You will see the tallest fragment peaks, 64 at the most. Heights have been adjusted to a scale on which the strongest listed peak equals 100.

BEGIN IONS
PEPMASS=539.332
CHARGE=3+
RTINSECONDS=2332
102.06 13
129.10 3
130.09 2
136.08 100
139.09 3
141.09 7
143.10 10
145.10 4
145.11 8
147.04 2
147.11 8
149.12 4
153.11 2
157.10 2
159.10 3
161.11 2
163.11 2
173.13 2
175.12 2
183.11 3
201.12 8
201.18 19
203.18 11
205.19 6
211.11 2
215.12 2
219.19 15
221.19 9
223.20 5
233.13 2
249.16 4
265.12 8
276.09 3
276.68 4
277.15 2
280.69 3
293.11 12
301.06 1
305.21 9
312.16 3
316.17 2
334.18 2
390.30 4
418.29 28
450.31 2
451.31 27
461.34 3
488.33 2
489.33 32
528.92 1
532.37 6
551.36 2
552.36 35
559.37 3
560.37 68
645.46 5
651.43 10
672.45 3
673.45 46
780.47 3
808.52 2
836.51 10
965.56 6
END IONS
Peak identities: 451.31 y1; 552.36 y2; 276.68 y2++; 651.43 y3; 780.47 y4; 418.29 b1; 489.33 b2; 560.37 b3; 673.45 b4; 836.51 b5; 965.56 b6; 390.30 a1; 532.37 a3; 645.46 a4; 808.52 a5; 173.13 internal VT-CO; 183.11 internal VT-H2O; 201.12 internal VT; 249.16 internal LY-CO; 265.12 internal YE-CO; 277.15 internal LY; 293.11 internal YE; 102.06 immonium E; 136.08 immonium Y; 305.21 tag ion
Best hit: (+304.21)-LAALYEVTK(+304.21) - 0.99
Calculated mass: 1614.9806 Da | Share of listed intensity explained: 73% | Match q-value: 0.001 | Protein match: Probable phosphoketolase (MAE_34870, B0JMM4) | Taxon: Microcystis aeruginosa | Order taken from the database: none

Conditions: This one is from Microcystis aeruginosa. Sample details: strain: FACHB-905; material: cells; medium: BG-11 with varied phosphorus; time: 7 days; mixed conditions: phosphorus 5.4 mg/L (2 replicates), 0.054 mg/L (3 replicates), 0 mg/L (3 replicates); fraction: SCX fraction 6. Protease used: trypsin. Run on Q Exactive HF, fragmented with HCD.